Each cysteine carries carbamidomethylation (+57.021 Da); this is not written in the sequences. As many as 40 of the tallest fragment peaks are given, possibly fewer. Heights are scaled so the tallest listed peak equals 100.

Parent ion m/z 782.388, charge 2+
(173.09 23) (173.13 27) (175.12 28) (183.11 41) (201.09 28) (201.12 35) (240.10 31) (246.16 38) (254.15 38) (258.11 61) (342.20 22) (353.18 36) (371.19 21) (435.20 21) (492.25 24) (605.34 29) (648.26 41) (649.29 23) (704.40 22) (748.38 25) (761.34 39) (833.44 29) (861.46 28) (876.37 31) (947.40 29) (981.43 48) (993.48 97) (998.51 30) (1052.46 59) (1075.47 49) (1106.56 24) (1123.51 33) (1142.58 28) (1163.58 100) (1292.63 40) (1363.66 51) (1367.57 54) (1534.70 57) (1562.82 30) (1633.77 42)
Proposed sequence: VTAEGLCEVLDMVK
Assignment confidence: firm
Calculated mass: 1562.7684 Da; Intensity explained: 46%; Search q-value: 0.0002; Measured neutral mass: 1562.761 Da; Order taken from the database: V1-T2, D11-K14
What each peak is:
(173.09 23)(?) (173.13 27)(a2) (175.12 28)(?) (183.11 41)(b2-H2O) (201.09 28)(?) (201.12 35)(b2) (240.10 31)(AEG-H2O internal) (246.16 38)(?) (254.15 38)(b3-H2O) (258.11 61)(AEG internal) (342.20 22)(EVL internal) (353.18 36)(?) (371.19 21)(AEGL internal) (435.20 21)(?) (492.25 24)(y4) (605.34 29)(y5) (648.26 41)(?) (649.29 23)(?) (704.40 22)(y6) (748.38 25)(?) (761.34 39)(?) (833.44 29)(y7) (861.46 28)(?) (876.37 31)(?) (947.40 29)(?) (981.43 48)(?) (993.48 97)(y8) (998.51 30)(?) (1052.46 59)(?) (1075.47 49)(?) (1106.56 24)(y9) (1123.51 33)(?) (1142.58 28)(?) (1163.58 100)(y10) (1292.63 40)(y11) (1363.66 51)(y12) (1367.57 54)(?) (1534.70 57)(?) (1562.82 30)(?) (1633.77 42)(?)

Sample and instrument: Species sampled: Streptomyces rimosus subsp. rimosus. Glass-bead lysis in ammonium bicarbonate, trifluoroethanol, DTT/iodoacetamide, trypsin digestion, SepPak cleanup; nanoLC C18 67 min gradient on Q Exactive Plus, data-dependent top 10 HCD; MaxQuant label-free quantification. Recorded for this sample: material: cells. Proteins were subjected to digestion with trypsin. Where isotope peaks gave a fragment's charge, it was converted to its singly charged m/z.